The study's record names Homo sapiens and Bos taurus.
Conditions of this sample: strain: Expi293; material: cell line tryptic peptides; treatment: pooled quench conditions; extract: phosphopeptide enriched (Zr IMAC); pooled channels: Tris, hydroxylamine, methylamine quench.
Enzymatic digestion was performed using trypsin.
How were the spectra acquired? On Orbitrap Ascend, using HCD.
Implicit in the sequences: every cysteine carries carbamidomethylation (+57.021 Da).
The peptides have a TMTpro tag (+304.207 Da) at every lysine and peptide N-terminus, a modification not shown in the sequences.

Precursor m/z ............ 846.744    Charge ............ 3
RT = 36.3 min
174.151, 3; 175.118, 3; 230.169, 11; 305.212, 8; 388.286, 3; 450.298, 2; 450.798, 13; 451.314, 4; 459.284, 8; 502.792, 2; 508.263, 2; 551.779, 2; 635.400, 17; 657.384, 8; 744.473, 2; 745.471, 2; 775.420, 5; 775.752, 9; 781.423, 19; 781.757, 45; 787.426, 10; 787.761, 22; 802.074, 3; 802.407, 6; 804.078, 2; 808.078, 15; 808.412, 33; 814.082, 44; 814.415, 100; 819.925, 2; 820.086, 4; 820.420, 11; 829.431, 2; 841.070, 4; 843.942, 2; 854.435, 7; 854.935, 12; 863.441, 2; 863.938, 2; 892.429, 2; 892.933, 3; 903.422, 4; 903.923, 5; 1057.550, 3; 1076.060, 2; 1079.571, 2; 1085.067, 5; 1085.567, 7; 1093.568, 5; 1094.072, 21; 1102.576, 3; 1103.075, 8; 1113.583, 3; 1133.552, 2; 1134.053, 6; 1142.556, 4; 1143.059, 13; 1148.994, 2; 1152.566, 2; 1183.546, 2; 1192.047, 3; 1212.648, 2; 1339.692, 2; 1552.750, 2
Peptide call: PGPTPSGTNVGS[Phospho]SGRS[Phospho]PSK
Est. probability: 0.95
Also possible: none close
Mods: phosphorylation on S12 and phosphorylation on S16 | Matched intensity: 40% | Bond coverage: 9 of 18 | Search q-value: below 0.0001 | Protein's organism: Homo sapiens | Neutral mass: 2537.210 Da
Assignments:
intact tag: 305.21
y1: 451.31
b2: 459.28
y7-H3PO4^2: 502.79
y6^2: 508.26
y7^2: 551.78
y3: 635.40
b4: 657.38
y4: 802.41
prec-H3PO4^3: 814.08
prec-H3PO4^3+i: 814.42
b15-H3PO4^2: 819.93
prec-NH3^3: 841.07
y15-H3PO4^2: 892.43
y15-H3PO4^2+i: 892.93
b16-H3PO4^2: 903.42
b16-H3PO4^2+i: 903.92
b9: 1113.58
b10: 1212.65